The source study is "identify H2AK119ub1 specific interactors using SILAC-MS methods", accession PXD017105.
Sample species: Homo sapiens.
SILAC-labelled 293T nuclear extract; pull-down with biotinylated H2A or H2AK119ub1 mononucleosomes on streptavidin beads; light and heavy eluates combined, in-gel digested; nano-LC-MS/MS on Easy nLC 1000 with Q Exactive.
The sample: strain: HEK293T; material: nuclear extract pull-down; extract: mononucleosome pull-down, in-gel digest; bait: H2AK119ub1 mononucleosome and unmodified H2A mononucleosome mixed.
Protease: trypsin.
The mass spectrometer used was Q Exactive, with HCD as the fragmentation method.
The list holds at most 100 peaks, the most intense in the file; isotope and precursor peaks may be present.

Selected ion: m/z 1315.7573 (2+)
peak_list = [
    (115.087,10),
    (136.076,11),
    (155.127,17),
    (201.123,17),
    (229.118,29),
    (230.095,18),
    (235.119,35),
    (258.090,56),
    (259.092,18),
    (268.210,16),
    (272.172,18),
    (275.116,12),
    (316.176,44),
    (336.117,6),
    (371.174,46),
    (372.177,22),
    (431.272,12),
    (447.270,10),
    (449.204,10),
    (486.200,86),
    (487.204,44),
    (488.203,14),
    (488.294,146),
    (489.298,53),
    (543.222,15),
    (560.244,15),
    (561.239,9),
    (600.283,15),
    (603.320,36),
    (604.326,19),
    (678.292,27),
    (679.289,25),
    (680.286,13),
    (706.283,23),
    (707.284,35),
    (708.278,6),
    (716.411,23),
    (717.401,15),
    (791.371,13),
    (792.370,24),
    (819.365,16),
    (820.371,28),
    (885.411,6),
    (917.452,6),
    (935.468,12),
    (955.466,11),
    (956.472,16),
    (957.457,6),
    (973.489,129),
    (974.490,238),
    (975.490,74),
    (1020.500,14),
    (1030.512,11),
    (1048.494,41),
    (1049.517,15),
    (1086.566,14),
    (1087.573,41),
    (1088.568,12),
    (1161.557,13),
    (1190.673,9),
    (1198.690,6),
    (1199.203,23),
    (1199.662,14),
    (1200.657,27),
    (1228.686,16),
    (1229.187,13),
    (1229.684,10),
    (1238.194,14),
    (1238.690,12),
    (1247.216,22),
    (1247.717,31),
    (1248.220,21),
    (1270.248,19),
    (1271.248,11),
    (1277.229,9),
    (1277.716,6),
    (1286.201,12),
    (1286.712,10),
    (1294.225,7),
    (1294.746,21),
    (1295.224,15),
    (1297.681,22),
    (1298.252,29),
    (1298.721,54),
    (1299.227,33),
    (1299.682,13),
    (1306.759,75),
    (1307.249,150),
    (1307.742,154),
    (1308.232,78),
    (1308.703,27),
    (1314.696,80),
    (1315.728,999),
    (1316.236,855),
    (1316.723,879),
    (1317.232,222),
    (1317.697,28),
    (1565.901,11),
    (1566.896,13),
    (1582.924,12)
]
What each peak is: 272.172 y2, 1582.924 y14, 1198.690 y21 2+, 1247.216 y22 2+, 235.119 b2, 447.270 b4, 935.468 b8, 1228.686 b22 2+, 1565.901 y14-NH3, 1238.194 y22-H2O 2+, 316.176 b3-H2O, 917.452 b8-H2O, 1306.759 precursor-H2O 2+, 1307.249 precursor-NH3 2+, 1229.187 b22 2+ M+1, 1229.684 b22 2+ M+2, 1238.690 y22-H2O 2+ M+1, 1247.717 y22 2+ M+1, 1248.220 y22 2+ M+2, 1307.742 precursor-NH3 2+ M+1, 1566.896 y14-NH3 M+1
Likeliest peptide: HPVLC(+57.02)QSLLPILVQHITGPVRPR, very strong
Mods: carbamidomethylation on C5
Formula: C119H200N36O29S
Backbone bonds with an ion: 7 of 22
Protein match: Myb-binding protein 1A (MYBBP1A, Q9BQG0)
Protein positions: 1005-1027
Organism: Homo sapiens
Order taken from the database: V3-L4, C5-L8, P10-R21